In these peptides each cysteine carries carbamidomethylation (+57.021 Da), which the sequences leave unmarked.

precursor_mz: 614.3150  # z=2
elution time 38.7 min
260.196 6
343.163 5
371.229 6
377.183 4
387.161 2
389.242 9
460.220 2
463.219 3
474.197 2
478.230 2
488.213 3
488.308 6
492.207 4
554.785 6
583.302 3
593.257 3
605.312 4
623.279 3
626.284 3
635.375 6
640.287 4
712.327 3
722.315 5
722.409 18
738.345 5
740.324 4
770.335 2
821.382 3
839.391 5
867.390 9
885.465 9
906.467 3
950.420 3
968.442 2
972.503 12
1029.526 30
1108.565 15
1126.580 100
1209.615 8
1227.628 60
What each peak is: y(2) +LK = 260.196; y(3) +E = 389.242; y(4) +V = 488.308; y(5) +F = 635.375; y(6) +S = 722.409; y(7) +Y = 885.465; y(8) +S = 972.503; y(9) +G = 1029.526; y(10) +P = 1126.580; b(4) = 343.163; b(6) +YS = 593.257; b(7) +F = 740.324; b(8) +V = 839.391; b(9) +E = 968.442; y(3)-H2O = 371.229; y(10)-H2O = 1108.565; y(10)-H2O++ = 554.785; b(5)-H2O = 488.213; b(7)-H2O = 722.315; b(8)-H2O = 821.382; b(9)-H2O = 950.420; a(7) = 712.327; precursor-H2O++ = 605.312; precursor = 1227.628; int(SFVE) = 463.219; int(PGSYS) = 492.207
Peptide call: TPGSYSFVELK - 0.99
Formula: C57H86N12O18
Monoisotopic mass: 1226.6183 Da
Mass error: -2.3 ppm
Backbone bonds with an ion: 9 of 10
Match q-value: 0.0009
Order not shown by the fragments: L10-K11

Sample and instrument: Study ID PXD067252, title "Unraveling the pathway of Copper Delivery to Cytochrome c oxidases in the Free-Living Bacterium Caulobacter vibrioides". In terms of species, the sample is from Caulobacter vibrioides NA1000. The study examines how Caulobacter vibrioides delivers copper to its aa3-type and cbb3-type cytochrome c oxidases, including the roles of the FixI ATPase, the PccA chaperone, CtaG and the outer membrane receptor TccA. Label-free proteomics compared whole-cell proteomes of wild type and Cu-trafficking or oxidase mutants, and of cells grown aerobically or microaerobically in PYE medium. Experimental condition: strain: NA1000; material: whole cells. The proteins underwent trypsin digestion. Data were collected on timsTOF Pro.